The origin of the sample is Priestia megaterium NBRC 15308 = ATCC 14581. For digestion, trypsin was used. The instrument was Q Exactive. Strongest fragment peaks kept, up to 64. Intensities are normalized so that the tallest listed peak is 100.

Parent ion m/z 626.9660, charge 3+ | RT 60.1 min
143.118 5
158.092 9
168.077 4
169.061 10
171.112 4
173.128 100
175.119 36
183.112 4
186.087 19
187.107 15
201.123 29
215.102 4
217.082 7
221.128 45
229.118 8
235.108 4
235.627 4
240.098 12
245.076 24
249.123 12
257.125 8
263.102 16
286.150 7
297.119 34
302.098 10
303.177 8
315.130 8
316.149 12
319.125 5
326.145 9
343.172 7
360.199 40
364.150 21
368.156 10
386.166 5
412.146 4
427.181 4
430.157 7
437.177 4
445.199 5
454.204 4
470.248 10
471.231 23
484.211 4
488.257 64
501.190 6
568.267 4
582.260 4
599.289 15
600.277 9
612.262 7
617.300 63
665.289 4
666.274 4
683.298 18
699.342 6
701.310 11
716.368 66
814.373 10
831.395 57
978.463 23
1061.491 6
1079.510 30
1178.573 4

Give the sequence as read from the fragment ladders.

Neutral mass 1877.876 Da (precursor m/z 626.9660, 3+).

y ladder (C-terminus first), start = water + proton (19.018):
y1 175.119: +156.101 = R
y2 303.177: +128.058 = Q
y3 360.199: +57.022 = G
y4 488.257: +128.058 = Q
y5 617.300: +129.043 = E
y6 716.368: +99.068 = V
y7 831.395: +115.027 = D
y8 978.463: +147.068 = F
y9 1079.510: +101.047 = T
y10 1178.573: +99.063 = V
Beyond the last y ion, up to the whole peptide (MH+): 700.31 = an unassigned stretch

For the b series, read from the N-terminus and start from a proton (1.007):
b2 201.123: +200.116 = a gap that fits L/I + S, or T + V (order open)
b3 316.149: +115.026 = D
b? 701.310: +385.161 = an unassigned stretch

So far the sequence reads [gap 200.116]D[gap 385.161]VTFDVEQGQR, with masses in place of the unread parts.

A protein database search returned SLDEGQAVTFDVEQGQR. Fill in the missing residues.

200.116: SL, 200.116 by calculation
385.161: EGQA, 385.160 by calculation
Total: 1877.876 Da calculated, 1877.876 Da from the precursor.

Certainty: firm, 99%
Peak assignments:
143.12  AV-CO internal
158.09  y1-NH3
171.11  AV internal
173.13  a2
175.12  y1
183.11  b2-H2O
186.09  GQ internal
187.11  DV-CO internal
201.12  b2
215.10  DV internal
217.08  DE-CO internal
221.13  TF-CO internal
229.12  LD internal
235.11  FD-CO internal
245.08  DE internal
249.12  TF internal
257.13  GQA internal
263.10  FD internal
286.15  y2-NH3
297.12  EGQ-H2O internal
302.10  DEG internal
303.18  y2
315.13  EGQ internal
316.15  b3
343.17  y3-NH3
360.20  y3
364.15  TFD internal
386.17  EGQA internal
427.18  b4-H2O
430.16  DEGQ internal
470.25  y4-H2O
471.23  y4-NH3
488.26  y4
599.29  y5-H2O
600.28  y5-NH3
612.26  b6-H2O
617.30  y5
683.30  b7-H2O
699.34  y6-NH3
701.31  b7
716.37  y6
814.37  y7-NH3
831.40  y7
978.46  y8
1061.49  y9-H2O
1079.51  y9
1178.57  y10